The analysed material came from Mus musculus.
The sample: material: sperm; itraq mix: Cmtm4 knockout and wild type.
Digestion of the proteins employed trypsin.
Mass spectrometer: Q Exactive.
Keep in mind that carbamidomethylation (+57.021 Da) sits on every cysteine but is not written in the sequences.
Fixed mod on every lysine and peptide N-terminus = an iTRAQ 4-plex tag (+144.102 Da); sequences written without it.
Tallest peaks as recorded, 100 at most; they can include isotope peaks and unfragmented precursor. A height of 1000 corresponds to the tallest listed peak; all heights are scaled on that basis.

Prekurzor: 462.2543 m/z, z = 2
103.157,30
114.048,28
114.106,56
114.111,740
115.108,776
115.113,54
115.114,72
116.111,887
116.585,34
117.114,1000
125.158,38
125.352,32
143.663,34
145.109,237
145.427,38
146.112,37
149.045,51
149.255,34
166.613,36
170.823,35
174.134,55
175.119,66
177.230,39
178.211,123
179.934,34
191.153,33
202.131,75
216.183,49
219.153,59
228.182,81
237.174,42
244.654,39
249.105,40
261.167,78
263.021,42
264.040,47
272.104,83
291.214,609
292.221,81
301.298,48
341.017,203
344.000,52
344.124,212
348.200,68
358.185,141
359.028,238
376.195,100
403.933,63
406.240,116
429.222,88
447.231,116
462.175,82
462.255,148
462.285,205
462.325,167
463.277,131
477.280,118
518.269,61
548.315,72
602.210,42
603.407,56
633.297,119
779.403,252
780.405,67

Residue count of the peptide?
It has 7 residues.

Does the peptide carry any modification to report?
Modifications to report: none.

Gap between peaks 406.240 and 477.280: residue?
The residue mass of alanine (A) is 71.037, which matches the gap of 71.040.

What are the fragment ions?
291.214 (y1 +K); 406.240 (y2 +D); 477.280 (y3 +A); 548.315 (y4 +A); 202.131 (b1 +G); 376.195 (b3 +SS); 447.231 (b4 +A); 518.269 (b5 +A); 633.297 (b6 +D); 358.185 (b3-H2O); 429.222 (b4-H2O); 174.134 (a1); 261.167 (a2); 348.200 (a3); 462.255 (prec^2); 145.109 (whole tag); 114.106 (reporter ion); 114.111 (reporter ion); 115.108 (reporter ion); 115.113 (reporter ion); 115.114 (reporter ion); 116.111 (reporter ion); 117.114 (reporter ion); 146.112 (whole tag isotope)

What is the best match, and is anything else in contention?
GSSAADK
Conf.: near certain, 99%
Other contenders: none

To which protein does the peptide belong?
Peroxisomal multifunctional enzyme type 2 (Hsd17b4, P51660), residues 51 to 57.

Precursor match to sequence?
Since the calculated m/z is 462.2554, the error works out to -2.5 ppm.

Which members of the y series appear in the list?
y1, y2, y3 and y4.

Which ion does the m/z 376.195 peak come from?
At m/z 376.195: b3, corresponding to the first 3 residues (GSS), charge 1+.